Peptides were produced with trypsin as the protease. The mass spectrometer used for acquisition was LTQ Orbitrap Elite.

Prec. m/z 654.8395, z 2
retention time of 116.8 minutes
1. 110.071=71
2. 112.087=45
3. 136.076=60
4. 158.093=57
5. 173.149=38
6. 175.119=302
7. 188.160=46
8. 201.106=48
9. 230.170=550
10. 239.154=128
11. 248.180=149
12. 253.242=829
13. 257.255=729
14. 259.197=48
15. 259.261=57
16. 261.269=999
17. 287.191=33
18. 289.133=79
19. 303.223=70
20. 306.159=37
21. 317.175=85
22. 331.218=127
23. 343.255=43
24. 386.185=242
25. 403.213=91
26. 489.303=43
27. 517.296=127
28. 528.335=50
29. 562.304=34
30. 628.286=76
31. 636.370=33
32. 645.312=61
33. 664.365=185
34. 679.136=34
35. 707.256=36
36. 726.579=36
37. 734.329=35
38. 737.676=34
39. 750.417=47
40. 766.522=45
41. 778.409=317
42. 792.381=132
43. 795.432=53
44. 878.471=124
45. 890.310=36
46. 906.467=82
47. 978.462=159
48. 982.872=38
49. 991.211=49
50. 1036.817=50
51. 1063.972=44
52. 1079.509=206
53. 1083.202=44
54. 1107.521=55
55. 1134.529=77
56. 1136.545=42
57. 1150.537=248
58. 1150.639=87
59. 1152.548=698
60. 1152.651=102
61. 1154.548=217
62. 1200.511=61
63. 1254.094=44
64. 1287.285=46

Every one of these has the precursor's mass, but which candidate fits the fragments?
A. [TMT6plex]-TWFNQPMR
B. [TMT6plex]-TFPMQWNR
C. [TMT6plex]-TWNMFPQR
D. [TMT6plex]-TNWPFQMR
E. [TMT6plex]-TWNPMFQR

[TMT6plex]-TWFNQPMR, labeled A.

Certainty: 99%
Peak labels: 230.170 is whole tag, 778.409 is b4, 175.119 is y1, 386.185 is y3-NH3, 664.365 is b3, 978.462 is y7, 792.381 is y6, 517.296 is b2, 331.218 is b1, 878.471 is a5, 403.213 is y3, 906.467 is b5, 289.133 is y2-NH3, 628.286 is y5-NH3, 303.223 is a1, 645.312 is y5, 158.093 is y1-NH3, 750.417 is a4, 112.087 is immonium R-NH3, 489.303 is a2, 306.159 is y2, 636.370 is a3